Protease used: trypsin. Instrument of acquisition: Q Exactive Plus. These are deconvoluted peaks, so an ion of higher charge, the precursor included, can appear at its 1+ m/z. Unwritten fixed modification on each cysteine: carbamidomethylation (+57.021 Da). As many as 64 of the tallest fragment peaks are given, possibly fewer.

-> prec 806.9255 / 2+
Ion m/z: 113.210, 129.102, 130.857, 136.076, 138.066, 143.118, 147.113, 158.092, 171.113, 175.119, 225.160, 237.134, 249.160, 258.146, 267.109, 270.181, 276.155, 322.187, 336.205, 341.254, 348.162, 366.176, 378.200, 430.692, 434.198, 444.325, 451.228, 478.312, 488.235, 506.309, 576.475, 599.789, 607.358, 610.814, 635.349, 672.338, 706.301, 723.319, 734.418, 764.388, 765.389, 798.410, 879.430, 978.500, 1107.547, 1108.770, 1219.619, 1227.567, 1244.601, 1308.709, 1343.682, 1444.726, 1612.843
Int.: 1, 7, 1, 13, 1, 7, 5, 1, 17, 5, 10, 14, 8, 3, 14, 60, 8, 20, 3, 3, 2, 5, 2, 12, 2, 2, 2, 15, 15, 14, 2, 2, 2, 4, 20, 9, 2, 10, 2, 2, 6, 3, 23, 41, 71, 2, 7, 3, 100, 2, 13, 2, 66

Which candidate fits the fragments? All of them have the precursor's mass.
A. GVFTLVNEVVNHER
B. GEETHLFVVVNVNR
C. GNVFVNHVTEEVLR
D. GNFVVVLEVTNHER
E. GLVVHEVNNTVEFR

It is E, GLVVHEVNNTVEFR. Matched b and y ion counts: 1 for A, 1 for B, 1 for C, 1 for D and 15 for E.

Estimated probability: 99%
Peaks accounted for:
m/z 143.12: a_2
m/z 158.09: y_1-NH3
m/z 171.11: b_2
m/z 175.12: y_1
m/z 237.13: internal VH
m/z 267.11: internal HE
m/z 270.18: b_3
m/z 322.19: y_2
m/z 336.21: internal VVH
m/z 366.18: internal VHE
m/z 451.23: y_3
m/z 478.31: a_5
m/z 506.31: b_5
m/z 607.36: a_6
m/z 635.35: b_6
m/z 672.34: y_11^2+
m/z 734.42: b_7
m/z 765.39: y_6
m/z 798.41: precursor-NH3^2+
m/z 879.43: y_7
m/z 978.50: y_8
m/z 1107.55: y_9
m/z 1227.57: y_10-NH3
m/z 1244.60: y_10
m/z 1343.68: y_11
m/z 1612.84: precursor